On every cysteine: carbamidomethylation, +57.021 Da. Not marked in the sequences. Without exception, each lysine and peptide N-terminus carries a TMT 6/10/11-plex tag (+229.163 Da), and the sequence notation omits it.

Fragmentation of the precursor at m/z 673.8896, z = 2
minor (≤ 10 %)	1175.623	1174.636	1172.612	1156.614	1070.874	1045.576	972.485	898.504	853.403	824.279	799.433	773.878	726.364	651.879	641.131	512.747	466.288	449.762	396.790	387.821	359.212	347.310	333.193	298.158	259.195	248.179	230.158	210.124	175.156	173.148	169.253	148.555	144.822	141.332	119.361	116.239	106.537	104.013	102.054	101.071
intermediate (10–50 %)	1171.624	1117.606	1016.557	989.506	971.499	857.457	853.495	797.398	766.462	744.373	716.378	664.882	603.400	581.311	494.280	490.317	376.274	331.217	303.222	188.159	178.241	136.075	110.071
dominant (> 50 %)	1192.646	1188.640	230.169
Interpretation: TYSYLNK [99%]
PTMs: only the fixed ones; Molecular formula: C57[13C]8H101N11[15N]2O17; Explained intensity: 52%; Bond coverage: 6 of 6; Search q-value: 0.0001; From protein: NPC intracellular cholesterol transporter 2 (NPC2, M3X1L5); Measured neutral mass: 1345.765 Da; Residues the ladder does not order: none
Peak labels: y1 = 376.274 | y2 = 490.317 | y3 = 603.400 | y4 = 766.462 | y5 = 853.495 | y6 = 1016.557 | b1 = 331.217 | b2 = 494.280 | b3 = 581.311 | b4 = 744.373 | b5 = 857.457 | b6 = 971.499 | b4-H2O = 726.364 | a1 = 303.222 | a2 = 466.288 | a4 = 716.378 | precursor-H2O(2+) = 664.882 | immonium Y = 136.075 | whole tag = 230.169

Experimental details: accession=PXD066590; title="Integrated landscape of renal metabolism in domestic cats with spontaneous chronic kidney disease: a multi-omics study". Source species: Felis catus. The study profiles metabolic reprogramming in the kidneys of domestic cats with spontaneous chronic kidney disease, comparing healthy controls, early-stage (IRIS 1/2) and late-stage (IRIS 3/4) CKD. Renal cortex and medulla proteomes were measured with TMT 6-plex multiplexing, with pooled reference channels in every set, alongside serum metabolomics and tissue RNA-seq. Sample details: material: kidney cortex. Proteolysis: trypsin. The instrument was Orbitrap Fusion Lumos.